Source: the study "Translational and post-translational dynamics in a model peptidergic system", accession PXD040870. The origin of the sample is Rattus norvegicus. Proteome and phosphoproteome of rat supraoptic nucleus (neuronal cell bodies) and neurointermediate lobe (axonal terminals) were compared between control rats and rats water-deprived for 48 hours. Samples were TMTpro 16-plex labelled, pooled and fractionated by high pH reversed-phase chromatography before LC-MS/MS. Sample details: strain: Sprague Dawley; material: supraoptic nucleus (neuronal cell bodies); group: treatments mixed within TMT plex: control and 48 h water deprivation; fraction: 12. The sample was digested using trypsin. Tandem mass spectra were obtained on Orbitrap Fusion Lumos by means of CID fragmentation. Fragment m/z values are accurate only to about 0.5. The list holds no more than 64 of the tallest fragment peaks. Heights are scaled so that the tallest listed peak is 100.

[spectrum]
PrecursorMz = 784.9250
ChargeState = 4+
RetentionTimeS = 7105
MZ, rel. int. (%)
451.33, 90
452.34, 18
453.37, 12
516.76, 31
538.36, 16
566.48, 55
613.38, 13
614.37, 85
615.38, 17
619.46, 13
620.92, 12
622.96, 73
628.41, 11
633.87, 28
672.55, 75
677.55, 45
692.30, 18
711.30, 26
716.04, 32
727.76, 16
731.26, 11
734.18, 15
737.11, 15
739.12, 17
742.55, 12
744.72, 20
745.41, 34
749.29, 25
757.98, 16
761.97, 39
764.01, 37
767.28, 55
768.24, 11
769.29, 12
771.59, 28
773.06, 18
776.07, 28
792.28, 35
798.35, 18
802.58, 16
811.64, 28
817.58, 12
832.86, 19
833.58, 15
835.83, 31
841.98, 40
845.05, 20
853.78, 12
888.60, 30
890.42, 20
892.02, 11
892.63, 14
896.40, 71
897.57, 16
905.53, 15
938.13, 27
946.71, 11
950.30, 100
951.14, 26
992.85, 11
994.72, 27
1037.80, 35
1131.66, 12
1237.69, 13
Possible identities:
#1 (+304.21)-ISALQSAGVIVSM(+15.99)SPAQLGTC(+57.02)MYK(+304.21) [90%]
Error: +2.6 ppm
Matched intensity: 22%
Backbone bonds with an ion: 9 of 23
Protein's organism: Rattus norvegicus
Precursor neutral mass: 3135.671 Da
Assignments: y1+ at 451.33, y1+ 13C at 452.34, y2+ at 614.37, y2+ 13C at 615.38, b12++ at 716.04, y10++ at 737.11, y3+ at 745.41, b5+ at 817.58, b14++ at 832.86, y12++ at 853.78, y4+ at 905.53, b18++ at 1037.80, b9+ at 1131.66